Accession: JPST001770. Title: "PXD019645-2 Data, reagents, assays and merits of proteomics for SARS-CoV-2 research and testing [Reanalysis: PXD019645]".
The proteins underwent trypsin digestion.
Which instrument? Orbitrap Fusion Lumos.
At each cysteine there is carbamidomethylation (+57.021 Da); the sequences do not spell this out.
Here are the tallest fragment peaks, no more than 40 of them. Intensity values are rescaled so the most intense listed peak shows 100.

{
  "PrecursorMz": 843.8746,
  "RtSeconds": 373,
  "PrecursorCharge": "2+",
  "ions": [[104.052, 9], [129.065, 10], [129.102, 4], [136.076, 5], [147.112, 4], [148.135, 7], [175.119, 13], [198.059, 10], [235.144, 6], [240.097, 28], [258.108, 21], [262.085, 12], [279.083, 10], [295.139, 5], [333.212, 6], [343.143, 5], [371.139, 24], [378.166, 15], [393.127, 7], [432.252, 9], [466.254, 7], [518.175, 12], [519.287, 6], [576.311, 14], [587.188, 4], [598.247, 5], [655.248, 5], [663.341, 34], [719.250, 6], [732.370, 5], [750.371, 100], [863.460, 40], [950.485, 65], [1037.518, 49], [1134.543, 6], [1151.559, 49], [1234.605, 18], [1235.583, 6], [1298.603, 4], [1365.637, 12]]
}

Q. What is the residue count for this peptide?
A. 16 residues long.

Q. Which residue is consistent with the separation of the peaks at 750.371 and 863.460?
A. gap=113.089; residue=leucine or isoleucine (L/I); residue mass=113.084

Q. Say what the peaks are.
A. 175.119 (y1+); 432.252 (y4+); 519.287 (y5+); 576.311 (y6+); 663.341 (y7+); 750.371 (y8+); 863.460 (y9+); 950.485 (y10+); 1037.518 (y11+); 1151.559 (y12+); 1298.603 (y13+); 258.108 (b2+); 732.370 (y8-H2O+); 1134.543 (y12-NH3+); 1234.605 (y13-CH4SO+); 1365.637 (y14-CH4SO+); 240.097 (b2-H2O+); 371.139 (b3-H2O+); 518.175 (b4-H2O+); 719.250 (b6-H2O+); 262.085 (internal-M(ox)N); 279.083 (internal-MM(ox)); 393.127 (internal-MM(ox)N); 104.052 (Imm-M)

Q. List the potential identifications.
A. {"EQMM(ox)NSSISSGSGSLR": "99%"}

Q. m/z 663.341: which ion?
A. m/z 663.341, ion y7+, the last 7 residues (SGSGSLR), charge 1+.

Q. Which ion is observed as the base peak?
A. Peak at m/z 750.371, assigned y8+: the last 8 residues (SSGSGSLR), charge 1+.

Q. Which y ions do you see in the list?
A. y1, y4, y5, y6, y7, y8, y9, y10, y11, y12 and y13.